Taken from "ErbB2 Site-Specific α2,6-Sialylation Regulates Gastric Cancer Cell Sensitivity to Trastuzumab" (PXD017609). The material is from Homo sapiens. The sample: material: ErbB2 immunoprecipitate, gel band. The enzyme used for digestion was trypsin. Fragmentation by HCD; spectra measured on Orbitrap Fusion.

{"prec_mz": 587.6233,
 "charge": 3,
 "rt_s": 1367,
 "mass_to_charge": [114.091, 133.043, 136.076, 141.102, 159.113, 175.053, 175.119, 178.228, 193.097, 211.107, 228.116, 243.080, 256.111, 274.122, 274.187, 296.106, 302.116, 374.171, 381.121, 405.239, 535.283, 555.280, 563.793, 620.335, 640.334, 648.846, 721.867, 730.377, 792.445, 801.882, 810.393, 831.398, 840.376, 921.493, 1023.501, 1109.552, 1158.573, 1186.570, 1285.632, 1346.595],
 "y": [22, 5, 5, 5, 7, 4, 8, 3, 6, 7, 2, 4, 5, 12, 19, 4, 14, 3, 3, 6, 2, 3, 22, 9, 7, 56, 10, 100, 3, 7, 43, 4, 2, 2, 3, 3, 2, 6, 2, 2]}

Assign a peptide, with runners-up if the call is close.
[+42.0106]-VC[+57.0215]YGLGMEHLREVR [0.85]

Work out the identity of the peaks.
175.12 y1; 274.19 y2; 405.24 y6²⁺; 535.28 y8²⁺; 563.79 y9²⁺; 620.34 y10²⁺; 648.85 y11²⁺; 730.38 y12²⁺; 810.39 y13²⁺; 302.12 b2; 792.45 y6-NH3; 921.49 y7-NH3; 1109.55 y9-NH3; 555.28 y9-NH3²⁺; 640.33 y11-NH3²⁺; 721.87 y12-NH3²⁺; 801.88 y13-NH3²⁺; 114.09 a1; 274.12 a2; 381.12 int C[+57.0215]YG; 133.04 imm(C(cam)); 136.08 imm(Y)

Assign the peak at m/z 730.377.
It is y12²⁺ at m/z 730.377: the last 12 residues (YGLGMEHLREVR), charge 2+.

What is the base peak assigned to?
That peak, m/z 730.377, is y12²⁺: the last 12 residues (YGLGMEHLREVR), charge 2+.

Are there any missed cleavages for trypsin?
1 missed: after R11.

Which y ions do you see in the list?
y1, y2, y6, y8, y9, y10, y11, y12 and y13.